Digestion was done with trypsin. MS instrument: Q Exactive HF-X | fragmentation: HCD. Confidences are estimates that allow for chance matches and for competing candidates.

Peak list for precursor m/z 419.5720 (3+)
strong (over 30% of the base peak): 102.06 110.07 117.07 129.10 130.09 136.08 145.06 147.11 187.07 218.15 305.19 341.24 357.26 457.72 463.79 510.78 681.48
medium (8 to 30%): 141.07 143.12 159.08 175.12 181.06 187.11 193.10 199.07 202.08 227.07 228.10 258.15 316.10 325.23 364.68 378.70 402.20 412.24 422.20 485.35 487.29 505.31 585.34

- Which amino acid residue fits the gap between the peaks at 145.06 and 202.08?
  The residue mass of glycine (G) is 57.02, which matches the gap of 57.02.

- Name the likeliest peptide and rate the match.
  SGGEGSTPVKPIK
Confidence: near certain, 99%
Close rivals: none close

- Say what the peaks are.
  102.06 immonium E; 117.07 a2; 129.10 y1-H2O; 130.09 y1-NH3; 145.06 b2; 147.11 y1; 202.08 b3; 325.23 int PVK; 341.24 y6^2+; 357.26 y3; 463.79 y9^2+; 485.35 y4; 585.34 y12^2+; 681.48 y6

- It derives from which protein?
  Peptidyl-prolyl cis-trans isomerase (KIJ07_08535, A0ABS7V4V5, Leuconostoc gelidum), residues 240 to 252 (shared; other genes: 3).